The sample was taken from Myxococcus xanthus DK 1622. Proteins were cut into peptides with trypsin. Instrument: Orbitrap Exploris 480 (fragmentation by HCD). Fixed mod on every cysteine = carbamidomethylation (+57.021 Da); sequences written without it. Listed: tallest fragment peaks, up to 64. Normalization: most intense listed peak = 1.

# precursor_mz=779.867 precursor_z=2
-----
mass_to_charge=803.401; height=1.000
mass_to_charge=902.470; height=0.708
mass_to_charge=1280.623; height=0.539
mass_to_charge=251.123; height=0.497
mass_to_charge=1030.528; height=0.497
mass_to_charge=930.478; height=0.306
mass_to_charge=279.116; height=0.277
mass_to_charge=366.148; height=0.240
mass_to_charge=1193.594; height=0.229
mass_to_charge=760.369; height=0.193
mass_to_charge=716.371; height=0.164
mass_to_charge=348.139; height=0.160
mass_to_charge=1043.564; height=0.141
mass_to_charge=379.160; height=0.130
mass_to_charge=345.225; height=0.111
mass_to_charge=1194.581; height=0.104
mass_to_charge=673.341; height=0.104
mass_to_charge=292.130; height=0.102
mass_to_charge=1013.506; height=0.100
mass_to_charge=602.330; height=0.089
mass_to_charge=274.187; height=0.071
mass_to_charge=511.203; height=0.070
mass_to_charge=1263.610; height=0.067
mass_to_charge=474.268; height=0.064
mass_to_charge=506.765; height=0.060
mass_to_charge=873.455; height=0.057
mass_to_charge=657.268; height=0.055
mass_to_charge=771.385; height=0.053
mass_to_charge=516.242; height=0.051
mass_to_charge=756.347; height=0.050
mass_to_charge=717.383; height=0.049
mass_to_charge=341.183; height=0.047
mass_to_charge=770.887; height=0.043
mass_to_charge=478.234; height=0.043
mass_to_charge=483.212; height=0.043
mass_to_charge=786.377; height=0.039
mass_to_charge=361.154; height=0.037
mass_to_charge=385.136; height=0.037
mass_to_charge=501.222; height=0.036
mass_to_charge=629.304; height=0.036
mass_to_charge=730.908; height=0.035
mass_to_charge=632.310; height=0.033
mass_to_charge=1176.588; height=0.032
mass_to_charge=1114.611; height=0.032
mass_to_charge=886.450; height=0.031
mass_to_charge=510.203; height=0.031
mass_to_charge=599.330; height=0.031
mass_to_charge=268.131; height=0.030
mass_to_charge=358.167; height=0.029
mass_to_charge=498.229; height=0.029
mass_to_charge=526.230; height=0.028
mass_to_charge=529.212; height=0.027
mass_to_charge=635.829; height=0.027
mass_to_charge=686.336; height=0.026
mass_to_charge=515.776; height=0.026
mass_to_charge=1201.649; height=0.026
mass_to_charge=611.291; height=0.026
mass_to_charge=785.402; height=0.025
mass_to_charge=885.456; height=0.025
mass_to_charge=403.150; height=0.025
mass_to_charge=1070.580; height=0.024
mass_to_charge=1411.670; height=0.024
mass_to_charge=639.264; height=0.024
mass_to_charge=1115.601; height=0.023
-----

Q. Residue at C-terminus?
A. R (arginine).

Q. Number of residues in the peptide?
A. The peptide has 13 residues.

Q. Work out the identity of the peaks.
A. 251.12 a2, 274.19 y2, 279.12 b2, 292.13 internal YQ, 345.23 y3, 348.14 b3-H2O, 366.15 b3, 379.16 internal SYQ, 474.27 y4, 506.77 y9-H2O 2+, 510.20 internal MSYQ, 511.20 b4-H2O, 529.21 b4, 602.33 y5, 639.26 b5-H2O, 657.27 b5, 716.37 y6, 786.38 y7-NH3, 803.40 y7, 902.47 y8, 1013.51 y9-NH3, 1030.53 y9, 1193.59 y10, 1280.62 y11, 1411.67 y12

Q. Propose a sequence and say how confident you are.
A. FMSYQVSNQEAVR [high, 99%]

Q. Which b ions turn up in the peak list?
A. b2, b3, b4 and b5.

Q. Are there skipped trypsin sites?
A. Missed cleavages: none.